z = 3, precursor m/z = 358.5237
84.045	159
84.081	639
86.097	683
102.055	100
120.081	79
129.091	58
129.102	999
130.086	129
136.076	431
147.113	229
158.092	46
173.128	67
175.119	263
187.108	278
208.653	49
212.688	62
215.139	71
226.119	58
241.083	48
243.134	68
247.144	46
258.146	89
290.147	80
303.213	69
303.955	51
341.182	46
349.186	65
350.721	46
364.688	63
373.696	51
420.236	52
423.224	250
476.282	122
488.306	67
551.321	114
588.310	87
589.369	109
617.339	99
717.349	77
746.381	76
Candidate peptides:
1. LDKENAIDR (prob. 0.85)
2. DVIEEQGKR (prob. 0.10)
Mods: none
Elemental formula: C44H76N14O17
Precursor error: -1.9 ppm
Share of listed intensity explained: 39%
Cleavages seen: 5 of 8
Measured neutral mass: 1072.549 Da
Residues the ladder does not order: L1-D2, N5-I7
Ions assigned (first sequence): imm L/I = 86.10, imm K-NH3 = 84.08, y1 = 175.12, y7 2+ = 423.22, imm E-H2O = 84.05, imm E = 102.06, y5 = 588.31, y2 = 290.15, y6 = 717.35, y1-NH3 = 158.09

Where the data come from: Sample from Mus musculus. Proteolysis was carried out with trypsin. Setup: Q Exactive HF, HCD.